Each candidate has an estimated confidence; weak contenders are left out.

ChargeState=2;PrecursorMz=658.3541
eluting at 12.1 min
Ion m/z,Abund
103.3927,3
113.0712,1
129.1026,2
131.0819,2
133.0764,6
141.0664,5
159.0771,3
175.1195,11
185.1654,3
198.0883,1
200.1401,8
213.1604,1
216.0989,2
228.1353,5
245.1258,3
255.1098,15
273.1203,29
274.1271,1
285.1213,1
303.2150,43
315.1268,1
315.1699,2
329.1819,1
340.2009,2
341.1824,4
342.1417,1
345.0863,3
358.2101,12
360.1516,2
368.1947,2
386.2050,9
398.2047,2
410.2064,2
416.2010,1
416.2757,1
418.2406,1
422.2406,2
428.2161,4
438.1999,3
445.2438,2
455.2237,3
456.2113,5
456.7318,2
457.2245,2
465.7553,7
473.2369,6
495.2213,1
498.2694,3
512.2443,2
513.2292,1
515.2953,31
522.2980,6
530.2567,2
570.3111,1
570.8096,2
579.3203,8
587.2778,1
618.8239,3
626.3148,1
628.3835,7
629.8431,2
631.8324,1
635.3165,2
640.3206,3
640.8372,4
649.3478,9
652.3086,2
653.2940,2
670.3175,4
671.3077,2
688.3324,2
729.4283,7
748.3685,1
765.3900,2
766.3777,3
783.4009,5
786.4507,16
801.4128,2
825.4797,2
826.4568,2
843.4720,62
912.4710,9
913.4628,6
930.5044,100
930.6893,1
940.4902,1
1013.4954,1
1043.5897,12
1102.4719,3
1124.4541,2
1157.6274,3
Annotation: 175.12 = y1, 303.22 = y2, 418.24 = y3, 515.30 = y4, 628.38 = y5, 729.43 = y6, 786.45 = y7, 843.47 = y8, 422.24 = y8^2+, 930.50 = y9, 465.76 = y9^2+, 1043.59 = y10, 522.30 = y10^2+, 1157.63 = y11, 579.32 = y11^2+, 629.84 = y12^2+, 159.08 = b2, 273.12 = b3, 386.21 = b4, 473.24 = b5, 530.26 = b6, 587.28 = b7, 688.33 = b8, 801.41 = b9, 1013.50 = b11, 498.27 = y4-17, 570.31 = y11-18^2+, 570.81 = y11-17^2+, 141.07 = b2-18, 255.11 = b3-18, 368.19 = b4-18, 455.22 = b5-18, 456.21 = b5-17, 512.24 = b6-18, 513.23 = b6-17, 670.32 = b8-18, 671.31 = b8-17, 783.40 = b9-18, 131.08 = a2, 245.13 = a3, 358.21 = a4, 445.24 = a5, 649.35 = prec-18^2+, 198.09 = int TN-18, 200.14 = int NL-28, 216.10 = int TN, 228.14 = int NL, 315.17 = int NLS, 329.18 = int TNL, 341.18 = int PDK
Interpretation: GTNLSGGTIPDKR
Probability correct: 0.99
Could also be: none
Chemical formula: C54H94N18O20
Monoisotopic mass: 1314.6892 Da
Matched intensity: 83%
Bond coverage: 12 of 12
Taxon: Nitratidesulfovibrio vulgaris
Order not fixed by the main ion series: none

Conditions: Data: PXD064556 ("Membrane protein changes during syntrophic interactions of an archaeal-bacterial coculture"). The study covers Nitratidesulfovibrio vulgaris str. Hildenborough and Methanococcus maripaludis S2. Recorded for this sample: material: whole cells; medium: CCMA medium, anaerobic, 37 °C; time: stationary phase. enzyme=trypsin. Data were collected with HCD fragmentation on Orbitrap Exploris 480.